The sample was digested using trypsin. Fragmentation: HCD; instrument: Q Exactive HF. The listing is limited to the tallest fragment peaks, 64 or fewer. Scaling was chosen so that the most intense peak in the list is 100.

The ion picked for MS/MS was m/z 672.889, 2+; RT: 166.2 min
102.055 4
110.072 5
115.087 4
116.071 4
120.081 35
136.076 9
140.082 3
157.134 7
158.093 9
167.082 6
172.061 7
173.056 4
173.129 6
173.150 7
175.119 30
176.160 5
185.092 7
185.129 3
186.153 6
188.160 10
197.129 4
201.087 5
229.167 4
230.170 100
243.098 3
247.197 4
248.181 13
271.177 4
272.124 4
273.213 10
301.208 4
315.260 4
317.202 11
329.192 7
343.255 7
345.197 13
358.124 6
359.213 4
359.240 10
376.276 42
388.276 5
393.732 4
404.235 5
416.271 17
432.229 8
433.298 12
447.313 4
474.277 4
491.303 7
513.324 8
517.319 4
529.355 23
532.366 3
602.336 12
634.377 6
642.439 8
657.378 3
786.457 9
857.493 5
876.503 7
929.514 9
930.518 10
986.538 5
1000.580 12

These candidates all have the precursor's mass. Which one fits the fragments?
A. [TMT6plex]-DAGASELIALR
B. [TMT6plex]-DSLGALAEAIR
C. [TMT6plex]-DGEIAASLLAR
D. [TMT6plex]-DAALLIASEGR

Result: B, [TMT6plex]-DSLGALAEAIR. Matched b and y fragment ions: 5 for A, 9 for B, 5 for C and 3 for D.

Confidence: 0.99
Fragment annotation: 175.119 = y(1) +R, 359.240 = y(3) +AI, 1000.580 = y(10), 345.197 = b(1) +[TMT6plex]-D, 432.229 = b(2) +S, 602.336 = b(4) +LG, 786.457 = b(6) +AL, 857.493 = b(7) +A, 986.538 = b(8) +E, 158.093 = y(1)-NH3, 271.177 = y(2)-NH3, 317.202 = a(1), 404.235 = a(2), 517.319 = a(3), 272.124 = int. AEA, 102.055 = immonium E, 230.170 = tag ion